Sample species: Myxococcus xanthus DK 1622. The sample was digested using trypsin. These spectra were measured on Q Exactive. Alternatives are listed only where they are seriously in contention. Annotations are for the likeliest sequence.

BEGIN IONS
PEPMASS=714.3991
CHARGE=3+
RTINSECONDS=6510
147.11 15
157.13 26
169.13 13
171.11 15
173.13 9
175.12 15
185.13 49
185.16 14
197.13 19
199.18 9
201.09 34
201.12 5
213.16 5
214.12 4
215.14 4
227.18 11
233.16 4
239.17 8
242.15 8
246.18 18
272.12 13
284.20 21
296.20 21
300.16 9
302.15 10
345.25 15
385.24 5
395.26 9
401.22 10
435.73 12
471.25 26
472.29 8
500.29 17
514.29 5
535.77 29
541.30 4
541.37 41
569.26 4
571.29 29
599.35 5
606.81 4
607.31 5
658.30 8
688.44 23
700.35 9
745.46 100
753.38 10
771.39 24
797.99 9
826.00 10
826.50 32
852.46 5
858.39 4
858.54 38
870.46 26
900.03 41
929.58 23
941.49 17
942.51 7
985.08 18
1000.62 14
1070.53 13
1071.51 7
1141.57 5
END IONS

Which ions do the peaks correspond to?
y1 (147.11); y2 (246.18); y3 (345.25); y3(2+) (173.13); y5 (541.37); y6 (688.44); y7 (745.46); y8 (858.54); y9 (929.58); y10 (1000.62); b2 (185.13); b3 (284.20); b4 (385.24); b5 (514.29); b7 (700.35); b8 (771.39); b9 (870.46); b10 (941.49); b11 (1070.53); b12 (1141.57); b8-H2O (753.38); a2 (157.13); PV-CO internal (169.13); AV internal (171.11); PV internal (197.13); AE internal (201.09); VT internal (201.12); AAA internal (214.12); AAV internal (242.15); AEA internal (272.12); PVV internal (296.20); VAE internal (300.16); GFP internal (302.15); PVVV internal (395.26); GFPV internal (401.22)

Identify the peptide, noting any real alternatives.
LAVTEDAAVAEAAALGFPVVVK, high, 99%

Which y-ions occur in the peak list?
y1, y2, y3, y5, y6, y7, y8, y9 and y10.

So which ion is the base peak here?
What appears at m/z 745.46 is y7, namely the last 7 residues (GFPVVVK), charge 1+.

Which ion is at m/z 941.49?
m/z 941.49 is due to b10, that is, the first 10 residues (LAVTEDAAVA), charge 1+.